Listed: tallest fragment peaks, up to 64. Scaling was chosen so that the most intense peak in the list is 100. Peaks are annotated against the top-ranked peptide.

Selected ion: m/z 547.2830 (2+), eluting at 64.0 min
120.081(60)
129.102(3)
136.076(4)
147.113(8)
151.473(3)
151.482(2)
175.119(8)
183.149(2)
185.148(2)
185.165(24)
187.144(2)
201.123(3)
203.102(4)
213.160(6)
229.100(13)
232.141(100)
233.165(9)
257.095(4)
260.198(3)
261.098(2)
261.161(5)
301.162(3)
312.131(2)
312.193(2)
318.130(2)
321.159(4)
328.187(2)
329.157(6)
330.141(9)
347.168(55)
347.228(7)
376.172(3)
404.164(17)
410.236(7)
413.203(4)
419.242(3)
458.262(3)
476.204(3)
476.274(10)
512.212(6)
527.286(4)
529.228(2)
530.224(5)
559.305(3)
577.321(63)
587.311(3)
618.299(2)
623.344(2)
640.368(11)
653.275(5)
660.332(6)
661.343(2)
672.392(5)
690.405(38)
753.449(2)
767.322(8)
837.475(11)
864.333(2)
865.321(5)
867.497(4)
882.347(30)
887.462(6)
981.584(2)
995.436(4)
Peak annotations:
147.113 → y1 +K
260.198 → y2 +L
347.228 → y3 +S
476.274 → y4 +E
577.321 → y5 +T
690.405 → y6 +L
837.475 → y7 +F
419.242 → y7 2+
257.095 → b2 +C[+39.9949]L
404.164 → b3 +F
618.299 → b5 +LT
129.102 → y1-H2O
458.262 → y4-H2O
559.305 → y5-H2O
672.392 → y6-H2O
410.236 → y7-H2O 2+
229.100 → a2
376.172 → a3
201.123 → internal SL
233.165 → internal LF-CO
261.161 → internal LF
318.130 → internal TES
120.081 → imm F
Proposed peptide: C[+39.9949]LFLTESLK - 75%
Precursor neutral mass: 1092.551 Da

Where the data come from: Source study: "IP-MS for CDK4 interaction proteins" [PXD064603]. Origin (species): Homo sapiens. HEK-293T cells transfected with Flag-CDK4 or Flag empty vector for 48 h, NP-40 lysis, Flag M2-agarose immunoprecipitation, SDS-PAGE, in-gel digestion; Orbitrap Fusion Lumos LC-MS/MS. Sample details: strain: HEK-293T; material: cells; genotype: Flag empty vector; treatment: anti-Flag immunoprecipitation; time: 48 h after transfection; extract: Flag M2-agarose pull-down, SDS-PAGE. The peptides result from digestion with trypsin. The measurements used Orbitrap Fusion Lumos as the mass spectrometer and HCD for fragmentation.